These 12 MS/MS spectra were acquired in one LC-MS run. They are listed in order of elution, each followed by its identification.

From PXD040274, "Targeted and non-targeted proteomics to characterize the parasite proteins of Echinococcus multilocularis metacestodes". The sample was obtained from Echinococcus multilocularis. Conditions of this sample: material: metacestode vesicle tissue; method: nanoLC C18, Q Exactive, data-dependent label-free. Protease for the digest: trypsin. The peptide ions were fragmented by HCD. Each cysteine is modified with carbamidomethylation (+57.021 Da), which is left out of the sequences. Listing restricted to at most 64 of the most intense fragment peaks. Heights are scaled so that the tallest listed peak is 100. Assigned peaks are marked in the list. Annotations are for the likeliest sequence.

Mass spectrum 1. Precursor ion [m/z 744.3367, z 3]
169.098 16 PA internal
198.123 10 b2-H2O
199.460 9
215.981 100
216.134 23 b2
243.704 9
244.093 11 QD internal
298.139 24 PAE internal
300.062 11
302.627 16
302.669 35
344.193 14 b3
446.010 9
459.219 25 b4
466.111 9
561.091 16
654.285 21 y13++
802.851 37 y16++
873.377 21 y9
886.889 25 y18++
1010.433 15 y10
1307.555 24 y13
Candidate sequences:
1. SKQDPAPAEPAEHGSGSHGEDK, probability 90%
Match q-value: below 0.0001

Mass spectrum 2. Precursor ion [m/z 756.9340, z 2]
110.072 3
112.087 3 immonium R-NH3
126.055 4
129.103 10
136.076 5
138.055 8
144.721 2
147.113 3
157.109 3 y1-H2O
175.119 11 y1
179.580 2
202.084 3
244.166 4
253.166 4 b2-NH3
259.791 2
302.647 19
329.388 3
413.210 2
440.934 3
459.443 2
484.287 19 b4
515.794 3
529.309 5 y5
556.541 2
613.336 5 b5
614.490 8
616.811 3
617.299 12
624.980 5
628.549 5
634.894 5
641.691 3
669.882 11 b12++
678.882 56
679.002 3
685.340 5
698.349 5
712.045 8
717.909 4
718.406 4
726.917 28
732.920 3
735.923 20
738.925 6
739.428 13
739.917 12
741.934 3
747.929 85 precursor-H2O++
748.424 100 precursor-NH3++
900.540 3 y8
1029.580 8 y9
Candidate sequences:
1. IRVDESKRPVSAR, probability 90%
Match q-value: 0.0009

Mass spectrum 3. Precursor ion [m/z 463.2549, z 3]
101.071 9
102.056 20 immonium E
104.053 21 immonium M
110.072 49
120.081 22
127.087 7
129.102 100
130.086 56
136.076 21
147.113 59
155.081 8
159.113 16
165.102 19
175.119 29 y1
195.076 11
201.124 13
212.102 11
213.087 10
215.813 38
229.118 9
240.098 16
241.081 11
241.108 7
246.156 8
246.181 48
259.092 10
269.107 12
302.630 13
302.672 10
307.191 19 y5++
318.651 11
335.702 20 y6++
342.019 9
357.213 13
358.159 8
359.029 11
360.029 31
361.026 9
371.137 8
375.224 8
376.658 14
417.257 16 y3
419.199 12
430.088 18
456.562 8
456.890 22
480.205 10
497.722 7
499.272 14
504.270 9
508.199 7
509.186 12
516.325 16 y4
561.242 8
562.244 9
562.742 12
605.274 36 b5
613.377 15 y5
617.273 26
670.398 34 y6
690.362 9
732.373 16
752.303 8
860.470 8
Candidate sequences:
1. MRETSIGPVNKR, probability 99%
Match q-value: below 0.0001
Another precursor seems to contribute: QEMHKDLEEVK, charge 3, m/z 462.56; its peaks: y1 147.11, y2 246.18, y3 375.22, y4 504.27, y6 732.37, y7 860.47

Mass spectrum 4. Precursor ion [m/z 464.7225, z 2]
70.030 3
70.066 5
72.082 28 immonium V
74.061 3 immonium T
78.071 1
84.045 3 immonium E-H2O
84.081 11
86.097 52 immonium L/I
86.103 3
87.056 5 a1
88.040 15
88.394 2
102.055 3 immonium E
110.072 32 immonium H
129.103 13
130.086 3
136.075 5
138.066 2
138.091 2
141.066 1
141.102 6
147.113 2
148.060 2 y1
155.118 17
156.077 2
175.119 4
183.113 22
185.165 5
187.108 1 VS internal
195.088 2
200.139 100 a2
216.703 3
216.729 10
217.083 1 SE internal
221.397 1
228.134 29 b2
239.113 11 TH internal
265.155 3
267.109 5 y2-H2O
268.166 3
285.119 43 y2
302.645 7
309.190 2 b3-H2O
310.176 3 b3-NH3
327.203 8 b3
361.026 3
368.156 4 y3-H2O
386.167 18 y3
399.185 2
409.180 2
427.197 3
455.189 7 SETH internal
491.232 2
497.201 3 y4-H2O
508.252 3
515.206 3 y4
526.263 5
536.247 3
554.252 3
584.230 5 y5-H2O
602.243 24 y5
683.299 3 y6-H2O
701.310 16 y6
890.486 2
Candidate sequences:
1. NLVSETHE, probability 99%
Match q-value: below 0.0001

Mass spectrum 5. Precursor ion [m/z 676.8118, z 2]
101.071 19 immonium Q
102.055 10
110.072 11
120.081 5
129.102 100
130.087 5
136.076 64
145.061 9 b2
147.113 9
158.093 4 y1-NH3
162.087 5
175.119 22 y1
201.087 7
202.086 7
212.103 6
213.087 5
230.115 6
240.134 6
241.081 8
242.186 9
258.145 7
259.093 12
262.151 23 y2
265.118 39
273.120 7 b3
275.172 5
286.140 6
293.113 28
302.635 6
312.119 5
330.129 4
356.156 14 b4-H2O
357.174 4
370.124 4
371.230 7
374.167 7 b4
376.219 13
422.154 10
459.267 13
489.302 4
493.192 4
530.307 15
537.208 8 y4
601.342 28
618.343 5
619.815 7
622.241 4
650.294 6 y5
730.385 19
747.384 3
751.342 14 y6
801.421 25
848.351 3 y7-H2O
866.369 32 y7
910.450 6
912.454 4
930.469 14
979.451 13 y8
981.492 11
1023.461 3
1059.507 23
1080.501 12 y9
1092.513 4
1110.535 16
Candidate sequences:
1. SGQTIDTICDSR, probability 99%
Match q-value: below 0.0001
Another precursor seems to contribute: IKEAYEEITQK, charge 2, m/z 676.36; its peaks: y1 147.11, b2 242.19, y2 275.17, b3 371.23, y3 376.22, y4 489.30, y5 618.34, y6 747.38, y7 910.45, y8 981.49, y9 1110.54

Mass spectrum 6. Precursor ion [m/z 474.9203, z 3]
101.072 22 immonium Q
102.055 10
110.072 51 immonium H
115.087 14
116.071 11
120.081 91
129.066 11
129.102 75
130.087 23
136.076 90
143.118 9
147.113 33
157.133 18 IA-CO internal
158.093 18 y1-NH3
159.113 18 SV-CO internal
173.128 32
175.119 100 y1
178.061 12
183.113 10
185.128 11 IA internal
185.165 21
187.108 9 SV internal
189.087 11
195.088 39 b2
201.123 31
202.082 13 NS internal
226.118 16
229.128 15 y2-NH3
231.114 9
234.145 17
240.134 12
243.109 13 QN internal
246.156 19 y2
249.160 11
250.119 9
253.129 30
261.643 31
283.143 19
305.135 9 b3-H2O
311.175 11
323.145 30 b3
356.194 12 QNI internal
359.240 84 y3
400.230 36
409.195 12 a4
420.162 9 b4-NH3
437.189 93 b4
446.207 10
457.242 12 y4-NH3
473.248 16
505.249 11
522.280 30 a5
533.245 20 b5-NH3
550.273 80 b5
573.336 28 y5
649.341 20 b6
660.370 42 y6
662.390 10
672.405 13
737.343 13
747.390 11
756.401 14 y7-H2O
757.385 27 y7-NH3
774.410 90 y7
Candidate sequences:
1. GHQNIVNSVDIAR, probability 99%
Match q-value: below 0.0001

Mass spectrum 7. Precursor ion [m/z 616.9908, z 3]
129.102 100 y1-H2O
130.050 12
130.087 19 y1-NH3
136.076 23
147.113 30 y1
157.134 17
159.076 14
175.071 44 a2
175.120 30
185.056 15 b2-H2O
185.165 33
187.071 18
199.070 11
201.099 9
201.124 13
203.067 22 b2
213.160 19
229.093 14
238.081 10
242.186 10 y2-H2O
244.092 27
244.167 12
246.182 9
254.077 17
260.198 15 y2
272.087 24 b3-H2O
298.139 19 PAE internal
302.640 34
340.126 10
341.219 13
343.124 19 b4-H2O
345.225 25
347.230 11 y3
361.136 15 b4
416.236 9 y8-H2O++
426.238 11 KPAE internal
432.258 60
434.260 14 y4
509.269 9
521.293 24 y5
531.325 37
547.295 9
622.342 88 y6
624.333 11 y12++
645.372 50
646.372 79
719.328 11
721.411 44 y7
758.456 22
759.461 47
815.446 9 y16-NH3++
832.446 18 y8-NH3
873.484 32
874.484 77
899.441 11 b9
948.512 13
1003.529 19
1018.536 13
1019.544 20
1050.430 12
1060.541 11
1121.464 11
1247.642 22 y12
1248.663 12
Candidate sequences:
1. DSSALKPAETQVTSSSLK, probability 99%
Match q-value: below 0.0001
Another precursor seems to contribute: GGGGEDLNVSGIR, charge 2, m/z 615.81; its peaks: y1 175.12, b4 229.09, y3 345.23, y4 432.26, y5 531.33, y6 645.37, y7 758.46, y8 873.48

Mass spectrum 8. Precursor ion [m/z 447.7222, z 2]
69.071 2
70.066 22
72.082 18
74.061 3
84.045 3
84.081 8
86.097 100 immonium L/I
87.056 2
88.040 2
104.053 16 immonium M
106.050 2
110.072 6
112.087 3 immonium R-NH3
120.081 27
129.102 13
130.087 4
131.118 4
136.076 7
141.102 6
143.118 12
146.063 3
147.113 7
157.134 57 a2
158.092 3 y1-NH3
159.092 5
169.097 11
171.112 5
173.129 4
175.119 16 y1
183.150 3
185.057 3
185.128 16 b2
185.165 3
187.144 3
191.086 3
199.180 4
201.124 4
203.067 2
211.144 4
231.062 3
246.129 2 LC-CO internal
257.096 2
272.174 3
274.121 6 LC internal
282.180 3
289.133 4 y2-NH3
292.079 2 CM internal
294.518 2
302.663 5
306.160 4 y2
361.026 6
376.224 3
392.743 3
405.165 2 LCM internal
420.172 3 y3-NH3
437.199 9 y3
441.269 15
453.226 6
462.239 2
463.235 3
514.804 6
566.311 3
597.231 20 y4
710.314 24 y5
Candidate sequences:
1. AILCMMR, probability 99%
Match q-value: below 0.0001

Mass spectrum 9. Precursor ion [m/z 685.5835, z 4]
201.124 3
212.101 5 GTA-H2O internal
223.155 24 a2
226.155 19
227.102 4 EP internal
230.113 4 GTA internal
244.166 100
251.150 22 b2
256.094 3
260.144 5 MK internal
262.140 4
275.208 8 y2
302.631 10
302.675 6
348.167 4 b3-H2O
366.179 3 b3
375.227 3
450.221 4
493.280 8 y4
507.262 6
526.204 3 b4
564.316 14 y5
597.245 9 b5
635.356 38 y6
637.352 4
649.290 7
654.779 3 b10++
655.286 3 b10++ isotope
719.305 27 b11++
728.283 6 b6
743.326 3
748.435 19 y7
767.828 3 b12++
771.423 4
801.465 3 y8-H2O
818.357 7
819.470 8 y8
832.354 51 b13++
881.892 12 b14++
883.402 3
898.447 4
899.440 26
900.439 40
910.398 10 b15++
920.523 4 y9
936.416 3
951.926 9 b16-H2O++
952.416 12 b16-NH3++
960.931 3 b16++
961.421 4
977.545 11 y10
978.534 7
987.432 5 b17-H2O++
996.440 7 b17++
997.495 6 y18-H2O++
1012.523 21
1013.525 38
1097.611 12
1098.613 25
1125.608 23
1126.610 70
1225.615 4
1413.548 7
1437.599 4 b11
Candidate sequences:
1. HIDCAMFYRNEPEVGTAIAASMKK, probability 99%
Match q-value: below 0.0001

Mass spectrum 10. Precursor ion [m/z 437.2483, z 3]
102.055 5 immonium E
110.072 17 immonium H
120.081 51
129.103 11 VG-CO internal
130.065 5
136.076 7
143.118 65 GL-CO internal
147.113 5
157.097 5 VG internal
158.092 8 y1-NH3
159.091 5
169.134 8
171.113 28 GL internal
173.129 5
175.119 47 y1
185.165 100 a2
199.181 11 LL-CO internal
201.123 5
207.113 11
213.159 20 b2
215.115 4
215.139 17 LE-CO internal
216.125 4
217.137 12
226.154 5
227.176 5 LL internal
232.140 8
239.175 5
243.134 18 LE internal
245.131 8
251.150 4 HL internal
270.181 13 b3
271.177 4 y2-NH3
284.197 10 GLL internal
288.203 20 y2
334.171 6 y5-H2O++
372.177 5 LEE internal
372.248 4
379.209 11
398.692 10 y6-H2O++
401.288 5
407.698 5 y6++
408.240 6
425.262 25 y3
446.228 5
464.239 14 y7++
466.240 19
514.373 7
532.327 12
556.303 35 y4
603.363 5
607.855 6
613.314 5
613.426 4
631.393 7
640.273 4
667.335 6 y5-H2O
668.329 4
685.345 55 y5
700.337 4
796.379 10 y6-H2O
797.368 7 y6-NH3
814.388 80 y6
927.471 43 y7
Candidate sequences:
1. IVGLLEEMHLR, probability 99%
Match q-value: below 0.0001

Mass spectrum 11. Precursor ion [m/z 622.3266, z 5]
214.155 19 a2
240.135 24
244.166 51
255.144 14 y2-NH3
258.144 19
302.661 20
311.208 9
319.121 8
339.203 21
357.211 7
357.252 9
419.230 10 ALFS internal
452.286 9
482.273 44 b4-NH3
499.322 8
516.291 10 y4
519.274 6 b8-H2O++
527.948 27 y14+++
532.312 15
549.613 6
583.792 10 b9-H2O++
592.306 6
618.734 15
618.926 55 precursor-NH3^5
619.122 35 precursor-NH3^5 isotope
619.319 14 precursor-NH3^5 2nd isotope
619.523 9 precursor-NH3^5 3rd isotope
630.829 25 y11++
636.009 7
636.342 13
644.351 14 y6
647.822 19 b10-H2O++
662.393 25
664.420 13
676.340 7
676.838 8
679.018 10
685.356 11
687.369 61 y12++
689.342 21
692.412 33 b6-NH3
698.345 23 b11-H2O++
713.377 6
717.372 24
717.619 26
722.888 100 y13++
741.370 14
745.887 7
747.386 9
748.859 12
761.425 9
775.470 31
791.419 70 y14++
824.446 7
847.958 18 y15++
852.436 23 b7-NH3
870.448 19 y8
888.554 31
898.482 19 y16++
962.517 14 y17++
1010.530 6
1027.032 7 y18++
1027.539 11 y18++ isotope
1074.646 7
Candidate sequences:
1. QITRPLCWEQTLHALFSRPEGAPFPR, probability 90%
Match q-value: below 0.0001
Another precursor seems to contribute: GLSVLLYAAIPK, charge 2, m/z 622.89; its peaks: y2 244.17, b3 258.14, b4 357.21, y3 357.25, y5 499.32, y7 775.47, y8 888.55

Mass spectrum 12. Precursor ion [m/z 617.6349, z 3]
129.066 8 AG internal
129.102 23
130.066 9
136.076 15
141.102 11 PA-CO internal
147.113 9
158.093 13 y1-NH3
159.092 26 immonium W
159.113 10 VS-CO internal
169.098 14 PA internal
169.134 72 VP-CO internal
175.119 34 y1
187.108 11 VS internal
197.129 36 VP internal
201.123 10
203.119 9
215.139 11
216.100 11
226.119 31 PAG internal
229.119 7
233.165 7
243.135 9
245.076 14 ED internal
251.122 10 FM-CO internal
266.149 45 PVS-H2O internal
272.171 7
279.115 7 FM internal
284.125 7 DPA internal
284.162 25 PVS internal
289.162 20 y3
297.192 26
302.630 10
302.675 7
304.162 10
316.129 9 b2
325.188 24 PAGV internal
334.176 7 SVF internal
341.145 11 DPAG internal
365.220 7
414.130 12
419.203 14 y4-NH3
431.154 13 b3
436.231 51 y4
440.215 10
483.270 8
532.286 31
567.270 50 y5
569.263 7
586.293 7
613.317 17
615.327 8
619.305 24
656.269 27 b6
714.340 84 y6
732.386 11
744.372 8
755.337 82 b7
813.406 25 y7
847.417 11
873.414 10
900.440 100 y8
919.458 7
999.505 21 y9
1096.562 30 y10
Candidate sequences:
1. WEDPAGVPVSVFMFGGR, probability 99%
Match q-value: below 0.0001